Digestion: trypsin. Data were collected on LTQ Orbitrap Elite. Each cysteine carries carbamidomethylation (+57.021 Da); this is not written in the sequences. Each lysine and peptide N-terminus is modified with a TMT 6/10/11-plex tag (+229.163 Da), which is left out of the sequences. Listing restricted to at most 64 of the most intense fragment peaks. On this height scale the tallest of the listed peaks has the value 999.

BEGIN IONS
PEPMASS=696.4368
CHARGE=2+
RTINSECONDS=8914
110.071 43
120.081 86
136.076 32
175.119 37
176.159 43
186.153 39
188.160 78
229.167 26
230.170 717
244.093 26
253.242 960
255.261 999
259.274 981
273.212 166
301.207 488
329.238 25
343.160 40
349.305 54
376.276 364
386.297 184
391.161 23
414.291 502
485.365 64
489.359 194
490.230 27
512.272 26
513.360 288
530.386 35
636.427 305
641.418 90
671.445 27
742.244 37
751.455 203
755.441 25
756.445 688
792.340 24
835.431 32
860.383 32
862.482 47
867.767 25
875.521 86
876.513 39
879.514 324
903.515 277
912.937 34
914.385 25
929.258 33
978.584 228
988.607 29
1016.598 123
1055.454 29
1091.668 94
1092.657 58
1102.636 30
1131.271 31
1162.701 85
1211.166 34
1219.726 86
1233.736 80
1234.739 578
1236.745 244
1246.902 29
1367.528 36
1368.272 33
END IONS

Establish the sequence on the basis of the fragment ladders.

A precursor at m/z 696.4368 with charge 2+ means a neutral mass of 1390.859 Da.

y-ion ladder, read starting at the C-terminus, from H2O plus a proton (19.018):
y1 376.276: +357.258 = K(+229.16)
y2 489.359: +113.083 = L/I
y3 636.427: +147.068 = F
y4 751.455: +115.028 = D
y5 879.514: +128.059 = Q
y6 978.584: +99.070 = V
y7 1091.668: +113.084 = L/I
Delta (MH+ - last y): 300.20 = A with the terminal +229.16

b ladder (N-terminus first), start = proton (1.007):
b1 301.207: +300.200 = A with the terminal +229.16
b2 414.291: +113.084 = L/I
b3 513.360: +99.069 = V
b4 641.418: +128.058 = Q
b5 756.445: +115.027 = D
b6 903.515: +147.070 = F
b7 1016.598: +113.083 = L/I
Delta (MH+ - H2O - last b): 357.26 = K(+229.16)

We match the spectrum to ALVQDFIK, calculated mass 1390.859 Da. Note that the steps do not separate L from I.

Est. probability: 0.99
Annotated peaks: immonium F 120.081, whole tag 230.170, internal QD 244.093, a1 273.212, b1 301.207, internal VQD 343.160, y1 376.276, a2 386.297, internal QDF 391.161, b2 414.291, a3 485.365, y2 489.359, internal VQDF 490.230, b3 513.360, y3 636.427, b4 641.418, y4 751.455, b5 756.445, y5-NH3 862.482, a6 875.521, y5 879.514, b6 903.515, y6 978.584, a7 988.607, b7 1016.598, y7 1091.668